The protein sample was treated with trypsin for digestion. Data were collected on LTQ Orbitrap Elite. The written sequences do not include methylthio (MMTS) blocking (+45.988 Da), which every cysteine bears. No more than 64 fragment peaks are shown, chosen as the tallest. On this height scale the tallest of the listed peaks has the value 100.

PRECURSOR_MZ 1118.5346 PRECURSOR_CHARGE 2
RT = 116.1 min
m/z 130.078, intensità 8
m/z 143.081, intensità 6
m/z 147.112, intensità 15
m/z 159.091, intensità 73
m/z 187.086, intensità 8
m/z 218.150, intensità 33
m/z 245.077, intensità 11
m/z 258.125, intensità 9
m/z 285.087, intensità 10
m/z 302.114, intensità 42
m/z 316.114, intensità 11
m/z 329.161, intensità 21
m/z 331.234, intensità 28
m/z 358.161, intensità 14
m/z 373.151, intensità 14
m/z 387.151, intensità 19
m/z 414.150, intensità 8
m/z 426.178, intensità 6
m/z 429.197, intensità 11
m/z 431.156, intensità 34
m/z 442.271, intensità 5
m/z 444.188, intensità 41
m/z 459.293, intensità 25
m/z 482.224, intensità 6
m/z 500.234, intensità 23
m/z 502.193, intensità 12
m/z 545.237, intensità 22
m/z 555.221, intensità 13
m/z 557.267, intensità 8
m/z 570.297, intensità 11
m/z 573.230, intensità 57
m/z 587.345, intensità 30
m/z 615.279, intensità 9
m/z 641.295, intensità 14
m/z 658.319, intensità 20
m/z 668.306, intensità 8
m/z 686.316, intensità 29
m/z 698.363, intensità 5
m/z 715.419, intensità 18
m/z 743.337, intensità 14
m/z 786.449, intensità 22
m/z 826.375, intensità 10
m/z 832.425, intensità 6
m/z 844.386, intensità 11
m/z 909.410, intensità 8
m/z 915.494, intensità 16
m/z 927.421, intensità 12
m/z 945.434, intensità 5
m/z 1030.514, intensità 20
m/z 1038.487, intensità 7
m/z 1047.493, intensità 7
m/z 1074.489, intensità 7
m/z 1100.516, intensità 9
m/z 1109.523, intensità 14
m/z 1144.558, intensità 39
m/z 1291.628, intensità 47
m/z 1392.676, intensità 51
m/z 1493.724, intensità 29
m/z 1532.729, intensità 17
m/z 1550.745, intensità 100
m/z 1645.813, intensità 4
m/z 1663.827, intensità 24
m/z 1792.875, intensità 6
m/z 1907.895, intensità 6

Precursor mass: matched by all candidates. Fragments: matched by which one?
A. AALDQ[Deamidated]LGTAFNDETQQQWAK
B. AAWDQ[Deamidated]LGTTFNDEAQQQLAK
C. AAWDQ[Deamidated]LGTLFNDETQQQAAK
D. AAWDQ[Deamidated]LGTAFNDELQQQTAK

The peptide is AAWDQ[Deamidated]LGTTFNDEAQQQLAK (B). b and y ions matched to peaks: 5 for A, 26 for B, 17 for C and 17 for D.

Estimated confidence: 0.99
Peak identities:
147.112 → y(1) +K
218.150 → y(2) +A
331.234 → y(3) +L
459.293 → y(4) +Q
587.345 → y(5) +Q
786.449 → y(7) +AQ
915.494 → y(8) +E
1030.514 → y(9) +D
1144.558 → y(10) +N
1291.628 → y(11) +F
1392.676 → y(12) +T
1493.724 → y(13) +T
1550.745 → y(14) +G
1663.827 → y(15) +L
832.425 → y(15)^2
1792.875 → y(16) +Q[Deamidated]
1907.895 → y(17) +D
1047.493 → y(18)^2 +W
143.081 → b(2) +AA
329.161 → b(3) +W
444.188 → b(4) +D
573.230 → b(5) +Q[Deamidated]
686.316 → b(6) +L
743.337 → b(7) +G
844.386 → b(8) +T
945.434 → b(9) +T
442.271 → y(4)-NH3
1532.729 → y(14)-H2O
1645.813 → y(15)-H2O
1038.487 → y(18)-H2O^2
426.178 → b(4)-H2O
555.221 → b(5)-H2O
668.306 → b(6)-H2O
826.375 → b(8)-H2O
927.421 → b(9)-H2O
1074.489 → b(10)-H2O
545.237 → a(5)
658.319 → a(6)
1109.523 → precursor-H2O^2
245.077 → internal DQ[Deamidated]
258.125 → internal AW
302.114 → internal WD
316.114 → internal DEA
358.161 → internal DQ[Deamidated]L
373.151 → internal AWD
431.156 → internal WDQ[Deamidated]
502.193 → internal AWDQ[Deamidated]
159.091 → immonium W